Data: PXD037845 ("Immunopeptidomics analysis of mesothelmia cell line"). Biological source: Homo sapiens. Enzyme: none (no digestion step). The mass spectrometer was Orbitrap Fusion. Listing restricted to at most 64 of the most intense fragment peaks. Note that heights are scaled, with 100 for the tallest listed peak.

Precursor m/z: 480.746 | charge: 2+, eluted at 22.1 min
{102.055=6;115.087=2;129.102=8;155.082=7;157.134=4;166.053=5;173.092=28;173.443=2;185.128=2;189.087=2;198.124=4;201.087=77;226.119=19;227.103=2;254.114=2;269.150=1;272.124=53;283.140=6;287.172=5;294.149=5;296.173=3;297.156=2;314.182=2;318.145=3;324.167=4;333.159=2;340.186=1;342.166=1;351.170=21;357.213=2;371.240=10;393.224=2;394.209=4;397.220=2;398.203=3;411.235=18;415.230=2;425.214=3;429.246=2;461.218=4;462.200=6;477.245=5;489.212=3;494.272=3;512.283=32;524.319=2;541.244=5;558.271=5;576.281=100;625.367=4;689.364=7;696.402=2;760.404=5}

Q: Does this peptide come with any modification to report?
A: Yes. Modification entry: oxidation on M9.

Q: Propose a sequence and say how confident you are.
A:
- AEALPQGKM(ox) (0.99)

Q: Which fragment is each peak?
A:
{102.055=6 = E immonium;115.087=2 = ?;129.102=8 = ?;155.082=7 = ?;157.134=4 = internal AL-CO;166.053=5 = y_1;173.092=28 = a_2;173.443=2 = ?;185.128=2 = internal AL;189.087=2 = ?;198.124=4 = internal PQ-CO;201.087=77 = b_2;226.119=19 = internal PQ;227.103=2 = ?;254.114=2 = b_3-H2O;269.150=1 = ?;272.124=53 = b_3;283.140=6 = internal PQG;287.172=5 = y_3-CH4SO;294.149=5 = y_2;296.173=3 = ?;297.156=2 = ?;314.182=2 = internal QGK;318.145=3 = ?;324.167=4 = ?;333.159=2 = y_3-H2O;340.186=1 = ?;342.166=1 = ?;351.170=21 = y_3;357.213=2 = ?;371.240=10 = ?;393.224=2 = ?;394.209=4 = ?;397.220=2 = ?;398.203=3 = ?;411.235=18 = internal PQGK;415.230=2 = y_4-CH4SO;425.214=3 = ?;429.246=2 = ?;461.218=4 = y_4-H2O;462.200=6 = y_4-NH3;477.245=5 = ?;489.212=3 = ?;494.272=3 = ?;512.283=32 = y_5-CH4SO;524.319=2 = ?;541.244=5 = ?;558.271=5 = ?;576.281=100 = y_5;625.367=4 = y_6-CH4SO;689.364=7 = y_6;696.402=2 = y_7-CH4SO;760.404=5 = y_7}

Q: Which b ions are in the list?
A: b2 and b3.

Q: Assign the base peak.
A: Ion y_5 is the peak at m/z 576.281: the last 5 residues (PQGKM), charge 1+.

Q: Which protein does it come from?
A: Zinc finger protein 804A (ZNF804A, Q7Z570), residues 976 to 984.

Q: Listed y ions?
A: y1, y2, y3, y5, y6 and y7.